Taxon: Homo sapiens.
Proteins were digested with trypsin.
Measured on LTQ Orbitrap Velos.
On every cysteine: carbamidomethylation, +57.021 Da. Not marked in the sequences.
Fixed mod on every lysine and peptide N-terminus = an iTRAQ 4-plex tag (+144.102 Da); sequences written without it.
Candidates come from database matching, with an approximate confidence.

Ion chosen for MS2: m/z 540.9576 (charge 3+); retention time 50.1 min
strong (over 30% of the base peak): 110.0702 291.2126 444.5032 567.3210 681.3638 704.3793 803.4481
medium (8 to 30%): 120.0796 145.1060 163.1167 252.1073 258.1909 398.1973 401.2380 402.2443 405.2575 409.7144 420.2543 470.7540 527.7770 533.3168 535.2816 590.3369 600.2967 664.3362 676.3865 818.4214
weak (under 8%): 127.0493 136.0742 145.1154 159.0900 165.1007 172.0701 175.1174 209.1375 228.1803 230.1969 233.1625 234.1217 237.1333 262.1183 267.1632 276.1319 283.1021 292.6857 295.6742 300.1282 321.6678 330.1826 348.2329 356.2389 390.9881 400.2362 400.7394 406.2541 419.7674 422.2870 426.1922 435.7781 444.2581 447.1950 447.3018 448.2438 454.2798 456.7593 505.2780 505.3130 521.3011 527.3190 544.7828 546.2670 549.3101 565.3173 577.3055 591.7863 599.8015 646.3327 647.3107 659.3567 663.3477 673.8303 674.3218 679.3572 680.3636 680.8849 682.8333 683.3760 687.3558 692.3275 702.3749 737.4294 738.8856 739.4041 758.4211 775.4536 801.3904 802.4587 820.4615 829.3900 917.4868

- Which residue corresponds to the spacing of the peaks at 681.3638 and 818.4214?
  Delta = 137.0576; match: histidine (H) (residue mass 137.0589).

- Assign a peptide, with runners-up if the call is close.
  IFQGNVHNFEK (0.90)

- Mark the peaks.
  291.2126  y1+
420.2543  y2+
567.3210  y3+
681.3638  y4+
818.4214  y5+
409.7144  y5++
917.4868  y6+
544.7828  y8++
258.1909  b1+
405.2575  b2+
533.3168  b3+
590.3369  b4+
704.3793  b5+
803.4481  b6+
470.7540  b7++
527.7770  b8++
402.2443  y2-H2O+
549.3101  y3-H2O+
663.3477  y4-H2O+
664.3362  y4-NH3+
801.3904  y5-NH3+
599.8015  y9-H2O++
600.2967  y9-NH3++
673.8303  y10-NH3++
687.3558  b5-NH3+
230.1969  a1+
676.3865  a5+
775.4536  a6+
535.2816  prec-NH3+++
172.0701  internal GN
209.1375  internal VH-CO
234.1217  internal NF-CO
237.1333  internal VH
252.1073  internal HN
262.1183  internal NF
276.1319  internal FQ
300.1282  internal QGN
447.1950  internal FQGN
110.0702  imm(H)
120.0796  imm(F)

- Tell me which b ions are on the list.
  b1, b2, b3, b4, b5, b6, b7 and b8.

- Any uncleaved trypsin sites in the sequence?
  The peptide contains none.